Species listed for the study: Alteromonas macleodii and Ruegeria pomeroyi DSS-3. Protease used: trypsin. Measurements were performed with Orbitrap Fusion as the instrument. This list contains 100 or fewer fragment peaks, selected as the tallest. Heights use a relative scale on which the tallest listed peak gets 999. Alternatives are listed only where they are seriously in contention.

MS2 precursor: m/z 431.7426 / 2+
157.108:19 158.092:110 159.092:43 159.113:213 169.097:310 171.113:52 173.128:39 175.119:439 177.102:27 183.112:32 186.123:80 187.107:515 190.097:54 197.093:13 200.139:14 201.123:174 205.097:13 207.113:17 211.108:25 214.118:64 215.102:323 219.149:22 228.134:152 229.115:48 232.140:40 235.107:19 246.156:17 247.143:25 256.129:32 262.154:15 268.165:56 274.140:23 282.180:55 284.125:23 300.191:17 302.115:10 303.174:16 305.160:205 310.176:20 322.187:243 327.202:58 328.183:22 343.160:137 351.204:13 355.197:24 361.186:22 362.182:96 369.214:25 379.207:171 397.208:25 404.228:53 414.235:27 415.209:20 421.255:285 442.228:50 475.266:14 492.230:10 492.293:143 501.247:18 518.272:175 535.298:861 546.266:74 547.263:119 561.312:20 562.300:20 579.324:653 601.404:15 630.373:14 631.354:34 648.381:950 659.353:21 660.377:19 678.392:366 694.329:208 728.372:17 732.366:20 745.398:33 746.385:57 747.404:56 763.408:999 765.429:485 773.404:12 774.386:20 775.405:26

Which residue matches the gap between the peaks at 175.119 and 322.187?
The step is 147.068; phenylalanine (F) has residue mass 147.068 and matches it.

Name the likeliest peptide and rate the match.
VDINVFR
Confidence in the match: secure, 99%

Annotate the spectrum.
175.119: y1, 322.187: y2, 421.255: y3, 535.298: y4, 648.381: y5, 763.408: y6, 215.102: b2, 328.183: b3, 442.228: b4, 157.108: y1-H2O, 158.092: y1-NH3, 305.160: y2-NH3, 404.228: y3-NH3, 518.272: y4-NH3, 631.354: y5-NH3, 745.398: y6-H2O, 746.385: y6-NH3, 197.093: b2-H2O, 310.176: b3-H2O, 187.107: a2, 300.191: a3, 414.235: a4, 186.123: NV-CO internal, 200.139: IN-CO internal, 214.118: NV internal, 219.149: VF-CO internal, 228.134: IN internal, 247.143: VF internal, 327.202: INV internal, 343.160: DIN internal, 361.186: NVF internal

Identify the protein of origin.
Glycosyl hydrolase, family 25 (SPO3258, Q5LNE7, Ruegeria pomeroyi), residues 248 to 254.